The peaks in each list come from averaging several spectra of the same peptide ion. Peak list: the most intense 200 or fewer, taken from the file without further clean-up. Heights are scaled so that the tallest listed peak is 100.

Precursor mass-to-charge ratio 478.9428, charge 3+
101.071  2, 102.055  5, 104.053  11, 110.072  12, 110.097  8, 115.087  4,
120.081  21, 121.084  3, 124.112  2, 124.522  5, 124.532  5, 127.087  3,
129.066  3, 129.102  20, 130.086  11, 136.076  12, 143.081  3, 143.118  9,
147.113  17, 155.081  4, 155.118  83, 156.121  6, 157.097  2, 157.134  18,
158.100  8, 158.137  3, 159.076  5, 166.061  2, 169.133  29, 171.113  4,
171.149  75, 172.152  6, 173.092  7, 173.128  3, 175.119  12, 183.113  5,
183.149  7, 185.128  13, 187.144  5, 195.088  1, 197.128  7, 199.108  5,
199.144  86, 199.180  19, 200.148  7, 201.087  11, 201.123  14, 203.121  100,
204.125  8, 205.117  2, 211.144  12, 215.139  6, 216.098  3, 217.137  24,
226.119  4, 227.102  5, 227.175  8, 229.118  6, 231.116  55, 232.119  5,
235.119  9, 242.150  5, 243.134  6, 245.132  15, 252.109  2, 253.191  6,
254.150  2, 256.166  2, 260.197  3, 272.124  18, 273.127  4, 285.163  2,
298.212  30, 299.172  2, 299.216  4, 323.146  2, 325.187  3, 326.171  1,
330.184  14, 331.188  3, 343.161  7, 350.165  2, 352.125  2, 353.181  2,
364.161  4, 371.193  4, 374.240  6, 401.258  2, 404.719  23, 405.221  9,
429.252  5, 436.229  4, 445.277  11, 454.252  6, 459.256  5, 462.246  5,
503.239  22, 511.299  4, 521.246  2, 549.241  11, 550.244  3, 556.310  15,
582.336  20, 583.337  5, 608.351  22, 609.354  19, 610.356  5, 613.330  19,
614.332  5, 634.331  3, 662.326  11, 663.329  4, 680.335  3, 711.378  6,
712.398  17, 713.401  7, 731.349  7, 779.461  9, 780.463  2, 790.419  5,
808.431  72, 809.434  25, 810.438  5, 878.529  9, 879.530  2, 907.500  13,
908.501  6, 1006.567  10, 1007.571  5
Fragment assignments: 147.113: y1, 260.197: y2, 445.277: y5, 582.336: y6, 711.378: y7, 808.431: y8, 404.719: y8^2+, 907.500: y9, 454.252: y9^2+, 1006.567: y10, 231.116: b2, 330.184: b3, 429.252: b4, 129.102: y1-18, 130.086: y1-17, 790.419: y8-18, 203.121: a2, 401.258: a4, 242.150: int. GAL, 252.109: int. HGG, 298.212: int. VVV, 299.172: int. GGAL, 323.146: int. HGGA, 326.171: int. VPE, 364.161: int. PEH, 549.241: int. PEHGGA, 102.055: imm. E, 104.053: imm. M, 110.072: imm. H, 204.125: a2 M+1, 232.119: b2 M+1, 299.216: int. VVV M+1, 331.188: b3 M+1, 405.221: y8^2+ M+1, 550.244: int. PEHGGA M+1, 583.337: y6 M+1, 809.434: y8 M+1, 810.438: y8 M+2, 908.501: y9 M+1, 1007.571: y10 M+1
Proposed sequence: VMVVVVPEHGGALK (secure, 99%)
Mods: none; Formula: C65H111N17O17S; Calculated monoisotopic mass: 1433.8065 Da; Protein: Cellulose biosynthesis protein BcsG (bcsG, P37659); Protein's organism: Escherichia coli

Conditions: Species of origin: Escherichia coli. Dissociation method: HCD.